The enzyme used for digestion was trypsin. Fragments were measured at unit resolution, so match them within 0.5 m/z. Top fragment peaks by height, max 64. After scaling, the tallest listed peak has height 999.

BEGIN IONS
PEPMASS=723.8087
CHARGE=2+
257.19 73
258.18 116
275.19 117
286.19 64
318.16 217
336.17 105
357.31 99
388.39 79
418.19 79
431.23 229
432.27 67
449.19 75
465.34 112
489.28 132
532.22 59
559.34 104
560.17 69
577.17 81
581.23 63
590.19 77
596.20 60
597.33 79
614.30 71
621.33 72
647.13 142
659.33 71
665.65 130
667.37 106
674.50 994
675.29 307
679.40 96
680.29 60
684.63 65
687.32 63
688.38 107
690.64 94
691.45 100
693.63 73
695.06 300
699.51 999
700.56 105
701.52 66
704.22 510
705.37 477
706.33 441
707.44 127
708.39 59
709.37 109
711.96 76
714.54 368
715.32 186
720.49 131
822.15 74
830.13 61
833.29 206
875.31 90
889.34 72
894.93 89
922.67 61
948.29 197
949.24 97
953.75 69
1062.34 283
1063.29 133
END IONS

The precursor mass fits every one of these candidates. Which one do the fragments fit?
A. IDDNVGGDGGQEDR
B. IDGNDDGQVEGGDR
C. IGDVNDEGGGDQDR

(C)
Matched b and y ions per candidate: 4 for A, 4 for B and 11 for C.

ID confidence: 99%
Ion assignments: a3+ at 258.18; b3+ at 286.19; y3+ at 418.19; y11++ at 581.23; y5+ at 590.19; b6-H2O+ at 596.20; b6-NH3+ at 597.33; b6+ at 614.30; y6+ at 647.13; y13++ at 667.37; y7+ at 704.22; precursor-H2O++ at 714.54; y8+ at 833.29; y9+ at 948.29; y9+ isotope at 949.24; y10+ at 1062.34; y10+ isotope at 1063.29